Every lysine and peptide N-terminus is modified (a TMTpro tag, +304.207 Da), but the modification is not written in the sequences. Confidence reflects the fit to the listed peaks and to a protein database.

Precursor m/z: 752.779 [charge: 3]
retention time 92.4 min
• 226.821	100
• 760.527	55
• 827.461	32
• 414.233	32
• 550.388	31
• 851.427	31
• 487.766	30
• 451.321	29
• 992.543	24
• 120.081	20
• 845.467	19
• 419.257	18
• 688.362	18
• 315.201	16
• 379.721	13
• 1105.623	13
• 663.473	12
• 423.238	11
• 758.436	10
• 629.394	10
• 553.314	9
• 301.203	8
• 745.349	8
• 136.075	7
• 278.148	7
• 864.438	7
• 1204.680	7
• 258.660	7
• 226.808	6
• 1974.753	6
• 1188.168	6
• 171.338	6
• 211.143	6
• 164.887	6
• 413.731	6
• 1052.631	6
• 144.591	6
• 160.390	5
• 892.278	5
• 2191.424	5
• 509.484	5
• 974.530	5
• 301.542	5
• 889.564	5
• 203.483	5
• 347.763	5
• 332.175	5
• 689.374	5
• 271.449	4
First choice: NPLESFLVYEPIVK 99%
Elemental formula: C95[13C]14H172N18[15N]4O28
Calculated monoisotopic mass: 2255.3063 Da
Intensity explained: 44%
Bond coverage: 12 of 13
Protein's organism: Bdellovibrio bacteriovorus
Identified fragments:
imm F: 120.081
imm Y: 136.075
int PL: 211.143
b_1: 419.257
y_1: 451.321
y_2: 550.388
b_3: 629.394
y_3: 663.473
b_4: 758.436
y_4: 760.527
b_5-H2O: 827.461
b_5: 845.467
y_5: 889.564
b_6-H2O: 974.530
b_6: 992.543
y_6: 1052.631
b_7: 1105.623
b_8: 1204.680

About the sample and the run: The sample originates from Bdellovibrio bacteriovorus HD100. Sample details: strain: HD100 and K-12 MG1655; material: cell pellet; genotype: wild type; medium: Ca/HEPES buffer. The proteins had been digested by trypsin. Analysis was carried out on Orbitrap Fusion Lumos.